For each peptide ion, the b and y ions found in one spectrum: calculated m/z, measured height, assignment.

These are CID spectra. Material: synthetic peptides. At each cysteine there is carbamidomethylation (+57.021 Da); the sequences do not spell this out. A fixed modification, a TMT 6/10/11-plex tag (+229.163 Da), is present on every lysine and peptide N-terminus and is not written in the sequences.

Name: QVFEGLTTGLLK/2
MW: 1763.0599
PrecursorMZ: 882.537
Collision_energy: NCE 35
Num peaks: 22
358.229 63 b1+
376.276 53 y1+
457.297 54 b2+
489.360 36 y2+
602.444 13 y3+
604.366 42 b3+
659.465 47 y4+
733.408 94 b4+
760.513 44 y5+
790.430 46 b5+
861.561 74 y6+
903.514 45 b6+
974.645 18 y7+
1004.561 27 b7+
1031.666 100 y8+
1105.609 13 b8+
1160.709 39 y9+
1162.631 17 b9+
1275.715 34 b10+
1307.777 71 y10+
1388.799 38 b11+
1406.846 47 y11+

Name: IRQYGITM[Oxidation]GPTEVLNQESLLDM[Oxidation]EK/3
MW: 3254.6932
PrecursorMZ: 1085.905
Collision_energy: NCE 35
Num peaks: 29
376.276 23 y1+
505.318 15 y2+
605.315 8 y8++
652.354 38 y3+
767.381 38 y4+
790.477 8 b4+
796.919 46 b12++
832.442 8 y12++
846.453 54 b13++
880.465 38 y5+
902.995 46 b14++
960.017 31 b15++
960.583 54 b6+
993.549 8 y6+
996.014 8 y15++
1024.046 46 b16++
1061.630 8 b7+
1132.083 31 b18++
1148.566 8 y18++
1188.625 46 b19++
1208.666 15 b8+
1209.623 31 y8+
1245.167 69 b20++
1302.681 100 b21++
1337.682 15 y9+
1440.720 31 b23++
1451.725 23 y10+
1564.809 23 y11+
1663.877 8 y12+

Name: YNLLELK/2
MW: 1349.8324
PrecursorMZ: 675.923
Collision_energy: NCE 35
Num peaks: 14
366.247 3 y4++
376.276 49 y1+
393.234 29 b1+
479.810 2 y6++
489.360 93 y2+
507.276 54 b2+
618.402 59 y3+
620.361 64 b3+
731.486 73 y4+
733.445 51 b4+
844.570 28 y5+
862.487 100 b5+
958.613 59 y6+
975.571 33 b6+

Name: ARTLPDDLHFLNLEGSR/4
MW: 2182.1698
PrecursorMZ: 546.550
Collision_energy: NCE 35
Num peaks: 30
319.172 8 y3+
416.901 56 b9+++
442.264 11 b6++
448.215 14 y4+
457.308 2 b2+
465.924 66 b10+++
468.251 4 y8++
499.777 100 b7++
503.619 27 b11+++
504.920 5 y13+++
536.780 7 y9++
541.633 3 b12+++
556.319 18 b8++
561.299 12 y5+
576.297 2 y15+++
579.328 20 b13+++
593.322 55 y10++
622.342 13 b14+++
624.849 65 b9++
641.349 2 b15+++
650.836 4 y11++
671.440 1 b4+
675.342 34 y6+
698.383 11 b10++
754.925 3 b11++
756.876 2 y13++
788.426 14 y7+
811.946 1 b12++
935.495 12 y8+
1111.631 1 b8+

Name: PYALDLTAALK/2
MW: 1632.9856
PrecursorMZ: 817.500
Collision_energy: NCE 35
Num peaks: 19
376.276 29 y1+
489.360 24 y2+
490.286 26 b2+
560.397 26 y3+
561.323 42 b3+
631.434 26 y4+
674.407 27 b4+
732.482 33 y5+
789.434 100 b5+
845.566 78 y6+
902.518 28 b6+
960.593 38 y7+
1003.566 23 b7+
1073.677 27 y8+
1074.603 25 b8+
1144.714 19 y9+
1145.640 38 b9+
1258.724 16 b10+
1307.777 6 y10+

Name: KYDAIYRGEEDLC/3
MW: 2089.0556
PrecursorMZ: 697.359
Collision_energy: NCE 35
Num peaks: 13
294.218 2 b1++
433.263 100 b3++
468.781 7 b4++
525.323 7 b5++
606.855 7 b6++
777.938 5 b9++
842.459 7 b10++
865.518 7 b3+
878.367 5 y7+
899.972 36 b11++
956.514 43 b12++
1041.431 5 y8+
1225.552 21 y10+

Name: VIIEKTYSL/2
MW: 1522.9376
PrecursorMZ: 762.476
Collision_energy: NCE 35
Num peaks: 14
329.239 30 b1+
442.323 24 b2+
521.357 30 b5++
555.407 20 b3+
571.881 47 b6++
653.413 97 b7++
684.449 31 b4+
696.929 100 b8++
840.503 26 y5+
969.545 29 y6+
1041.707 2 b5+
1082.630 35 y7+
1142.755 1 b6+
1195.714 55 y8+